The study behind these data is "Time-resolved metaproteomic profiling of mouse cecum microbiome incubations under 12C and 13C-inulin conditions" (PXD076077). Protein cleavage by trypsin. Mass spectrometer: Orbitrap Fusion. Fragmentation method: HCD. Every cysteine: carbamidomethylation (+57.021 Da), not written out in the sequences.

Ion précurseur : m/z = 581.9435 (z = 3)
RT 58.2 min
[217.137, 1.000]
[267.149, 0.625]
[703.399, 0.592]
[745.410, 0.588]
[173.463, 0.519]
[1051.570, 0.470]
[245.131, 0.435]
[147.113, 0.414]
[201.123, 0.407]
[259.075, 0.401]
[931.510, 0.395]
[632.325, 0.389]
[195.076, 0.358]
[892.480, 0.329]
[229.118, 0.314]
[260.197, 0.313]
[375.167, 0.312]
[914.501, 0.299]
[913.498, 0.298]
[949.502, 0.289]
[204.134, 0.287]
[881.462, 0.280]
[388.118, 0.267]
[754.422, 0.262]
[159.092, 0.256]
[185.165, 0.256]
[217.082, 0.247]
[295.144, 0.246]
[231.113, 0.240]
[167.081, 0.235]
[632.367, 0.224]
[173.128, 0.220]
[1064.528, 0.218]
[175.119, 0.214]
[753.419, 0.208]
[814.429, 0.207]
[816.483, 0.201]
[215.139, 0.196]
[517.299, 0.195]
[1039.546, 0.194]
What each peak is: {"y1 +K": 147.113, "y5": 632.367, "y6 +A": 703.399, "y7 +L": 816.483, "y8 +D": 931.510, "y8-H2O": 913.498, "b2-H2O": 259.075, "b3-H2O": 388.118, "y8-H2O M+1": 914.501}
Plausible peptides:
* EM[+15.9949]EYMLDLAEDLKK 0.90
Elemental formula: C75H122N16O27S2; Theoretical neutral mass: 1742.8107 Da; Precursor error: -1.1 ppm; Cleavages seen: 5 of 13; Precursor neutral mass: 1742.809 Da